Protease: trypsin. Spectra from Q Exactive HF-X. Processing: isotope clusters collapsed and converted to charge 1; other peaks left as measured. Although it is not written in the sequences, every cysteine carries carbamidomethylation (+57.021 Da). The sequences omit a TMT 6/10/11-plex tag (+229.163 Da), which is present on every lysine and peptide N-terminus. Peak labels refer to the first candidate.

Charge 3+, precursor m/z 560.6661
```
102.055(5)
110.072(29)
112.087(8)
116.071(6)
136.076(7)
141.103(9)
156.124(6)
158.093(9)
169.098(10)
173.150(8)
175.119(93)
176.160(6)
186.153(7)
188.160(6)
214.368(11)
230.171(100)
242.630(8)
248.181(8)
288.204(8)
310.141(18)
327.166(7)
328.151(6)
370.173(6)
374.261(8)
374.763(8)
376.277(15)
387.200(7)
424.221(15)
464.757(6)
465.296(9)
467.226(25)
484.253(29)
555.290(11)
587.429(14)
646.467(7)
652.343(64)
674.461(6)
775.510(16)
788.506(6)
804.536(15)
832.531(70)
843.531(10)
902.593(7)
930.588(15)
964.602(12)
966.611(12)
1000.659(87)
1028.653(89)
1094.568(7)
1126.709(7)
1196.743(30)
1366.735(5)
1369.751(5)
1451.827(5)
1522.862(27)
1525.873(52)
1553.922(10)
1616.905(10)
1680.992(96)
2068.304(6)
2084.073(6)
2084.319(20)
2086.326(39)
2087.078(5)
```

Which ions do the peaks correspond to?
mz,ion
175.119,y1
387.200,y3
484.253,y4
242.630,y4++
555.290,y5
652.343,y6
587.429,b1
674.461,b2
775.510,b3
832.531,b4
465.296,b5++
1028.653,b6
1196.743,b8
158.093,y1-NH3
370.173,y3-NH3
467.226,y4-NH3
646.467,a2
804.536,a4
1000.659,a6
310.141,internal-PPD
112.087,imm(R-NH3)
230.171,tag ion

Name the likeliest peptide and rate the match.
KSTGPVPAPPDR
Confidence: 99%
Alternative assignments: nothing close

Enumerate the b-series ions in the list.
b1, b2, b3, b4, b5, b6 and b8.